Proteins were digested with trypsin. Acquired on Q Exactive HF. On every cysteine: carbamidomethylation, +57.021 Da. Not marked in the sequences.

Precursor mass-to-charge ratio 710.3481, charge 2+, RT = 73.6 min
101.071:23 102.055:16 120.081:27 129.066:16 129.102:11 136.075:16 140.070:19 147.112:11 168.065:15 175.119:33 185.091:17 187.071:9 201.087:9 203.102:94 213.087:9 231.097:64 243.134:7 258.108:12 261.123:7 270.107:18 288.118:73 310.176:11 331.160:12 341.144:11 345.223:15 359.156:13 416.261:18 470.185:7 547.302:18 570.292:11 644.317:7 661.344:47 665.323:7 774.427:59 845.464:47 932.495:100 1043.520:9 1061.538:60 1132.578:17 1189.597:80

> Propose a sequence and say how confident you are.
TEGAESALNMAGLR
Probability correct: 0.99

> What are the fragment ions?
101.071: internal GA-CO | 102.055: imm. E | 129.066: internal GA | 175.119: y1 | 187.071: internal EG | 201.087: internal AE | 203.102: a2 | 213.087: b2-H2O | 231.097: b2 | 258.108: internal EGA | 270.107: b3-H2O | 288.118: b3 | 331.160: a4 | 341.144: b4-H2O | 345.223: y3 | 359.156: b4 | 416.261: y4 | 470.185: b5-H2O | 547.302: y5 | 644.317: y6-NH3 | 661.344: y6 | 774.427: y7 | 845.464: y8 | 932.495: y9 | 1043.520: y10-H2O | 1061.538: y10 | 1132.578: y11 | 1189.597: y12